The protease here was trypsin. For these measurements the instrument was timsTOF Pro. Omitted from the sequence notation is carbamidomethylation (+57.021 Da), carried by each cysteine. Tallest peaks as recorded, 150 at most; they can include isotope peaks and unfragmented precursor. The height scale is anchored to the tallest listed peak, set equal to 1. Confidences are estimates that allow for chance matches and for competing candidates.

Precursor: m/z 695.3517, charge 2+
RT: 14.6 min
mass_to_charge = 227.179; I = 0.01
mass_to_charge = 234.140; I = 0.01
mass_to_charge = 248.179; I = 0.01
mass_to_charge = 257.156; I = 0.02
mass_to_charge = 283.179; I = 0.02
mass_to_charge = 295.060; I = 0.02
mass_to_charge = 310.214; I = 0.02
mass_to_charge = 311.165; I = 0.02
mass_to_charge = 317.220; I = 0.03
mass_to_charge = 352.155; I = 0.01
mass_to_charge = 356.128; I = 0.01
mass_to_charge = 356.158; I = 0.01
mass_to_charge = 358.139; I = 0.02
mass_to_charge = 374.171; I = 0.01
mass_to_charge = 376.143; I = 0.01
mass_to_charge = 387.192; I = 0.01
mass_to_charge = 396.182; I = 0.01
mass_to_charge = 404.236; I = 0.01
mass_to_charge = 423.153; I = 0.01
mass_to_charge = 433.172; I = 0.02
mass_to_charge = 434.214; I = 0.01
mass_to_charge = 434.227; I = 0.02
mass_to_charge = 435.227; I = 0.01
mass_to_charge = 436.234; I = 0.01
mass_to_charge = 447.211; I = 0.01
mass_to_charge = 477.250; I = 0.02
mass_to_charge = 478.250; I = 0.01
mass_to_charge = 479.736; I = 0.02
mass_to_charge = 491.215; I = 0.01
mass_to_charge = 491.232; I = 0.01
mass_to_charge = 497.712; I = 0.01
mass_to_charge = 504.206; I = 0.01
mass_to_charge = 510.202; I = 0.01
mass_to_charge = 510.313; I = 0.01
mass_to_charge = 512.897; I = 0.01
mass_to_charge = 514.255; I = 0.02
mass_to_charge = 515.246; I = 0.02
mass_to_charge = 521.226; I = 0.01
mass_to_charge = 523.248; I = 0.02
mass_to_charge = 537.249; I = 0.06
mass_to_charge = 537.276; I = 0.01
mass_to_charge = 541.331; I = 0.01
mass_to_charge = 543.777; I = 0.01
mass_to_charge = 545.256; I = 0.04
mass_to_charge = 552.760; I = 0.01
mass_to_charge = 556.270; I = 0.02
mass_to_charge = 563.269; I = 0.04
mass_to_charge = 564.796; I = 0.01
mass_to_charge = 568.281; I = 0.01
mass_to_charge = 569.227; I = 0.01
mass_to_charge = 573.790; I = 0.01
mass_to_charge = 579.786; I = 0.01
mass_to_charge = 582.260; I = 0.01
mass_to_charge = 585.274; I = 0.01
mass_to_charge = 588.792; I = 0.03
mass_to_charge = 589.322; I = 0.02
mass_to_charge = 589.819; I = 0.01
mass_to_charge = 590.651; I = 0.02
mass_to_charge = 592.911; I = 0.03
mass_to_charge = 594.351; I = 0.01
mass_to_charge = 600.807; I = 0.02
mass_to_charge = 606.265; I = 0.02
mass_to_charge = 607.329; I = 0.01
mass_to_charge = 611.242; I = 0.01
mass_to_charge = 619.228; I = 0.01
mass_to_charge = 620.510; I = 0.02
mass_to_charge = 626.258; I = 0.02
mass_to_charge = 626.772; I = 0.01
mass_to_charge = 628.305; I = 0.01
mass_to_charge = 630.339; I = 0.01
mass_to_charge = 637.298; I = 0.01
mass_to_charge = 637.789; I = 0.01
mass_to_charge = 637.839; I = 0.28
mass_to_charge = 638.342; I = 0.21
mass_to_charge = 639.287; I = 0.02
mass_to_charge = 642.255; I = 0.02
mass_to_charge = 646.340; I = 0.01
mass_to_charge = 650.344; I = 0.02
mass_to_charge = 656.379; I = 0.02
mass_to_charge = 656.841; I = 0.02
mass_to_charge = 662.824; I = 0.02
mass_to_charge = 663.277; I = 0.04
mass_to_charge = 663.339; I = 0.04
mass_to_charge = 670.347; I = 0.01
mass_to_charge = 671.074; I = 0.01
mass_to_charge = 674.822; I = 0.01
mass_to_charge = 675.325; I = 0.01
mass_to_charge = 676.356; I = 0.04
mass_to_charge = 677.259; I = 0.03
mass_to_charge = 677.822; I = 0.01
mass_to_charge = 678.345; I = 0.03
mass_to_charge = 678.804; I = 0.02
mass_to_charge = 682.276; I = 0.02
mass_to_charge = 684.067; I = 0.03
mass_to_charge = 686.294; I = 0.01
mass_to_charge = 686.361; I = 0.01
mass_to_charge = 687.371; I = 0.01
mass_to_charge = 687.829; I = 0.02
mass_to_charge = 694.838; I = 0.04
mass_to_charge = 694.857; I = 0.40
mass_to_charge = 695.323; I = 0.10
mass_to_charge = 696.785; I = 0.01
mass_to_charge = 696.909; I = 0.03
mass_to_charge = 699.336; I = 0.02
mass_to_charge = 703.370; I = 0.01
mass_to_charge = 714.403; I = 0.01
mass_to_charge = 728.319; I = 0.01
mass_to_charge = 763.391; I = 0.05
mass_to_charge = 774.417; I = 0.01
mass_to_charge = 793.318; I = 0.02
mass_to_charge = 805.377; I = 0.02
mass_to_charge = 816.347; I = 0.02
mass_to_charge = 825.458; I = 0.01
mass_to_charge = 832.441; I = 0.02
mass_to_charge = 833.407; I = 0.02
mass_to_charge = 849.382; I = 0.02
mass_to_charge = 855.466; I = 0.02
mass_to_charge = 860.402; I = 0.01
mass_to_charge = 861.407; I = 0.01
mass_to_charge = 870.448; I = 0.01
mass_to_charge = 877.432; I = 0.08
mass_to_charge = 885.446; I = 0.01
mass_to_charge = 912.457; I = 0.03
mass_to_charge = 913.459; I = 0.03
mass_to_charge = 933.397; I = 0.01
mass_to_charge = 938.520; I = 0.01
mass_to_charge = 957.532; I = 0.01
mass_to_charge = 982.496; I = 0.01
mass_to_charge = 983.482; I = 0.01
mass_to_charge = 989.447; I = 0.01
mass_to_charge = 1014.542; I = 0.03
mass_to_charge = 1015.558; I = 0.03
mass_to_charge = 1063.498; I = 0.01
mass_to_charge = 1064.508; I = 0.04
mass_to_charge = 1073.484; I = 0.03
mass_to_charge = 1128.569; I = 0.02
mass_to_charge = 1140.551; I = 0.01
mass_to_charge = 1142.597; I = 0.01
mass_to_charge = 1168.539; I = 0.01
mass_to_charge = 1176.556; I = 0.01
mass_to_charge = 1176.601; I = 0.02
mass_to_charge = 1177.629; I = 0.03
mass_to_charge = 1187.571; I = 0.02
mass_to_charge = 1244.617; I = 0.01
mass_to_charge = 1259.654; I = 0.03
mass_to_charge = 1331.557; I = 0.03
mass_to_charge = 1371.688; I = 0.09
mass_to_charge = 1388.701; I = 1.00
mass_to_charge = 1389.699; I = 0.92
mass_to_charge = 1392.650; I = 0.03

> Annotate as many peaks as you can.
y3 (317.22) | b6^2 (352.16) | b3-18 (358.14) | b3 (376.14) | b4 (433.17) | y4 (477.25) | y4 M+1 (478.25) | b9^2 (537.25) | b10-17^2 (585.27) | y10^2 (589.32) | y10^2 M+1 (589.82) | y11^2 (637.84) | y11^2 M+1 (638.34) | y6-17 (670.35) | b6-17 (686.29) | prec-18^2 (686.36) | y8 (957.53) | y9 (1014.54) | b9 (1073.48) | b10-18 (1168.54) | y10 (1177.63) | prec (1389.70)

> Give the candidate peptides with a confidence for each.
DPYGNRPLCIGK [probable]